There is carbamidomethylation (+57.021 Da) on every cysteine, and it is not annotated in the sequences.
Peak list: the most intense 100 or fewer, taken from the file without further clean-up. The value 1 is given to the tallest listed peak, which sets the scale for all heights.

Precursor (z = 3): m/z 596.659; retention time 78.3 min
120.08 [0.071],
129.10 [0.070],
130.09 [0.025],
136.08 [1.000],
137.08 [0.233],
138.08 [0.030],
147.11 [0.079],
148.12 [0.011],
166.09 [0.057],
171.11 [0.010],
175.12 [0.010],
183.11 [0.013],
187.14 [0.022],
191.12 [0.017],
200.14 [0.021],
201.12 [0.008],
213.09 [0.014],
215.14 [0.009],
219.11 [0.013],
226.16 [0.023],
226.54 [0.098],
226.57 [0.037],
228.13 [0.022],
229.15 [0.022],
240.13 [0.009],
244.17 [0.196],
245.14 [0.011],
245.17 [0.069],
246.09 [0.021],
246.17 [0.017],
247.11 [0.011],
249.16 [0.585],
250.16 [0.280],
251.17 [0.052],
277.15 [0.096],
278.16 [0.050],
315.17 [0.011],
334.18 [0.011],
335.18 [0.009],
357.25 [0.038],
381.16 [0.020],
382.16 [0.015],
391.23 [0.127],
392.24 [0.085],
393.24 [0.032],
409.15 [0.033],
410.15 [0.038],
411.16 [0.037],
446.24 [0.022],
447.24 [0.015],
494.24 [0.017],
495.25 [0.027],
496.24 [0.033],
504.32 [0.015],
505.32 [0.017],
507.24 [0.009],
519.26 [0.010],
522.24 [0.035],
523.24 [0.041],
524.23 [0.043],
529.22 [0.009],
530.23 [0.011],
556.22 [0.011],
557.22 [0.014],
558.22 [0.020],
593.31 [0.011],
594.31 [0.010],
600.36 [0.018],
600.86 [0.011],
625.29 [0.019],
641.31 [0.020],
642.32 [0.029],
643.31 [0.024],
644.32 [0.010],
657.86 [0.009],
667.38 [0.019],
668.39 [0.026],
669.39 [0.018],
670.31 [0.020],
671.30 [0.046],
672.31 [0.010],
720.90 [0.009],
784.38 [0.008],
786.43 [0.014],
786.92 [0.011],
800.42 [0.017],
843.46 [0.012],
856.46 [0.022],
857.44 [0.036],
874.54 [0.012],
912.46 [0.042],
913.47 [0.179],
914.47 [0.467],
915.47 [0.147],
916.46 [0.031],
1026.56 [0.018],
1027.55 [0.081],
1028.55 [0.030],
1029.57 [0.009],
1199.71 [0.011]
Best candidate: VM(ox)NIDPDLFEKIPIK
Estimated probability: 85%
Also possible: VM(ox)NIDPDLFEKIIPK, 5%
Two adjacent residues could be the other way round.
Modifications: oxidation on M2
Molecular formula: C82H134N18O24S
Explained intensity: 6%
Backbone bonds with an ion: 5 of 14
Source protein: DUF4438 domain-containing protein (Ferpe_0637, H9UB73)
Protein's organism: Fervidobacterium pennivorans
Precursor neutral mass: 1786.955 Da
Stretches of unproven order: V1-M2, N3-D5, P6-L8, F9-I12, P13-I14
Ion assignments for the first candidate:
| m/z | ion |
|---|---|
| 120.08 | imm F |
| 129.10 | y1-H2O |
| 130.09 | y1-NH3 |
| 147.11 | y1 |
| 148.12 | y1 iso1 |
| 183.11 | b2-CH4SO |
| 247.11 | b2 |
| 357.25 | y3 |
| 600.36 | y10++ |
| 874.54 | y7 |
| 1199.71 | y10 |

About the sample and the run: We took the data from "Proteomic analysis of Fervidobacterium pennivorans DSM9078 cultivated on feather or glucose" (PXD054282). Sample organism: Fervidobacterium pennivorans DSM 9078. The sample: strain: DSM 9078; genome: CP003260. The enzyme used for digestion was trypsin. The measurements were made on Orbitrap Exploris 480.